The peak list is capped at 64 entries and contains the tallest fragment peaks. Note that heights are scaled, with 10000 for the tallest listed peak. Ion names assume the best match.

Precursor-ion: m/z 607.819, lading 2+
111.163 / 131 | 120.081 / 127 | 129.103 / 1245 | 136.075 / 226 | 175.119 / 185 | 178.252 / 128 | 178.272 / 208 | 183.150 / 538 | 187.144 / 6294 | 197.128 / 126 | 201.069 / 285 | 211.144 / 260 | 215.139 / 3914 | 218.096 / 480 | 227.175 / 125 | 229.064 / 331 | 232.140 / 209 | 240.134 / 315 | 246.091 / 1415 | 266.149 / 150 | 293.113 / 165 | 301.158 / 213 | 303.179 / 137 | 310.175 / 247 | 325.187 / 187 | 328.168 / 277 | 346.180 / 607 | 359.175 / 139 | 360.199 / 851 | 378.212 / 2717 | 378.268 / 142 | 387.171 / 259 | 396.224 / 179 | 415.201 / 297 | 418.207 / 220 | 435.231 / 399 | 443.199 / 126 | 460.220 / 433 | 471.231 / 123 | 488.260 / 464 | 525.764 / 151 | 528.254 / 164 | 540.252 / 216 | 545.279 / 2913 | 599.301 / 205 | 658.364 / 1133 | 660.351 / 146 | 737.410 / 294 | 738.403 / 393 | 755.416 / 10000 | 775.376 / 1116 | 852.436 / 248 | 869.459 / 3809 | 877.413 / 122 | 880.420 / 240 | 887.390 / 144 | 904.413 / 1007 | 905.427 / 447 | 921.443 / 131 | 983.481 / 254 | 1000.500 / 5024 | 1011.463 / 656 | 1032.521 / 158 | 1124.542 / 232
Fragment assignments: 755.416: y8, 187.144: a2, 1000.500: y10, 215.139: b2, 869.459: y9, 545.279: y6, 378.212: y8 2+, 246.091: internal-MN, 658.364: y7, 360.199: y4, 346.180: b3, 183.150: internal-PI-CO, 218.096: internal-MN-CO, 488.260: y5, 460.220: b4, 435.231: y9 2+, 328.168: b3-H2O, 211.144: internal-PI, 852.436: y9-NH3, 540.252: b5-NH3, 232.140: y2, 599.301: prec-NH3 2+, 325.187: internal-NPI, 175.119: y1, 396.224: internal-PIGQ, 528.254: y6-NH3, 359.175: internal-IMN, 303.179: y3, 443.199: b4-NH3, 197.128: b2-H2O, 471.231: y5-NH3
Top candidate: TIMNPIGQGAGR
Chance of being right: 0.99
Other contenders: nothing close
PTMs: none
Monoisotopic mass: 1213.6237 Da
Cleavages seen: 10 of 11
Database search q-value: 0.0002

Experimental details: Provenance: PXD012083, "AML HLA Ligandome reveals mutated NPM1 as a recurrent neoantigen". Species: Homo sapiens. Cell lysis, HLA class I capture with W6/32 or HLA-DR capture with L243 on Protein A Sepharose, acetic acid elution, MWCO filtration, C18 StageTip desalting; nanoLC-MS/MS on in-house C18 columns, Orbitrap Elite (patients) or Fusion Lumos (cell lines). Recorded for this sample: clinical group: acute myeloid leukemia; extract: HLA-bound peptides (immunoprecipitation). Take into account that no protease digestion was applied to these peptides. Frag. method: HCD.